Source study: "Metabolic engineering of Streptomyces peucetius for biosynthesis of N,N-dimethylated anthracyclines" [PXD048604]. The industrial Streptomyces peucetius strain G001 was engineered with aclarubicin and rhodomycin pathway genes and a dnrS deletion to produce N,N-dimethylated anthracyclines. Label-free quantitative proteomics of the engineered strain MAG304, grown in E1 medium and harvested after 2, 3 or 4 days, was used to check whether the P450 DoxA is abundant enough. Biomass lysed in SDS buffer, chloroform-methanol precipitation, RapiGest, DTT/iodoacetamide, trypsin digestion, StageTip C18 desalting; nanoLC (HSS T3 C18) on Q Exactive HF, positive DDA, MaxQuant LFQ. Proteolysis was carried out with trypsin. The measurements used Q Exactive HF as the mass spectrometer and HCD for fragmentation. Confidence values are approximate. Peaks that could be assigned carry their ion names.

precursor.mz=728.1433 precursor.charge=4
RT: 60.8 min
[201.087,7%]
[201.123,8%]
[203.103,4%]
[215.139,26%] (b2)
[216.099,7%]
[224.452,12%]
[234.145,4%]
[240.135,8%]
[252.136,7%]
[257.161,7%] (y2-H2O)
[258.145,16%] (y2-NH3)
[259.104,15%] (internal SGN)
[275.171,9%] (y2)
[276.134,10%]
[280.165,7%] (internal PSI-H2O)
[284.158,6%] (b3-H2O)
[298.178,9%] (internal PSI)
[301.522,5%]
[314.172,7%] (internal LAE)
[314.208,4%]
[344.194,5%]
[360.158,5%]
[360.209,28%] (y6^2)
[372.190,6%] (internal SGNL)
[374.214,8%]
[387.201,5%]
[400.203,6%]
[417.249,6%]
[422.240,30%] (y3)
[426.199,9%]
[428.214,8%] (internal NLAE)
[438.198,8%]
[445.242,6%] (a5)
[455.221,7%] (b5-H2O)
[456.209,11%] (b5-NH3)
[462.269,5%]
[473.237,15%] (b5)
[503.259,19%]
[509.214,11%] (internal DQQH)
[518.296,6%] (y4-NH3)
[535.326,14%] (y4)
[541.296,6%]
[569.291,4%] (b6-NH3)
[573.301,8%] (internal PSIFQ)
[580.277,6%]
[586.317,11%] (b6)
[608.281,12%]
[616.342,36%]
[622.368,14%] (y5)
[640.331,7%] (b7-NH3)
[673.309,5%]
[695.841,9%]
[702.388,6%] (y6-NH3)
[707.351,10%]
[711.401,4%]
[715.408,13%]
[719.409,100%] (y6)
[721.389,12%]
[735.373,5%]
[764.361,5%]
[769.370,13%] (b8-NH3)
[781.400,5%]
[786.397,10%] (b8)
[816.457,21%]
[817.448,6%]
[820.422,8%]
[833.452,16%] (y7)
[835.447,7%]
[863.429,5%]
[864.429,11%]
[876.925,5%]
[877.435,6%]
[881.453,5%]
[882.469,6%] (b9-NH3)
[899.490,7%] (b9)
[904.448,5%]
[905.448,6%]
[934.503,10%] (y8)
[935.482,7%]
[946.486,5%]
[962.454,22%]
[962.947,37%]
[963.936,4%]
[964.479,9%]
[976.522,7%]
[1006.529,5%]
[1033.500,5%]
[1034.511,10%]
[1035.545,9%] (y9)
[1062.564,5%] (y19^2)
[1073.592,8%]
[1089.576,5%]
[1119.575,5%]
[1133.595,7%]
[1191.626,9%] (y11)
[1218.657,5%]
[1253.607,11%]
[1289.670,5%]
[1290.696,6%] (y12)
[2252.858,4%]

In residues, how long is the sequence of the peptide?
Length: 27 residues.

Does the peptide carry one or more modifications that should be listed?
No.

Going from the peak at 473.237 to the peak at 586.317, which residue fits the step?
Gap of 113.080 observed, consistent with residue mass 113.084 for leucine or isoleucine (L/I).

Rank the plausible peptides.
ITSGNLAELIDQQHVVGVTTNPSIFQK
Probability correct: 0.99

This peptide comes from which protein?
Transaldolase (tal, A0ABY6I3E7), residues 25 to 51.

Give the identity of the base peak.
The peak at m/z 719.409 is y6: the last 6 residues (PSIFQK), charge 1+.

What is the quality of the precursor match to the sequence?
Error in ppm: +5.0 (calculated m/z 728.1396).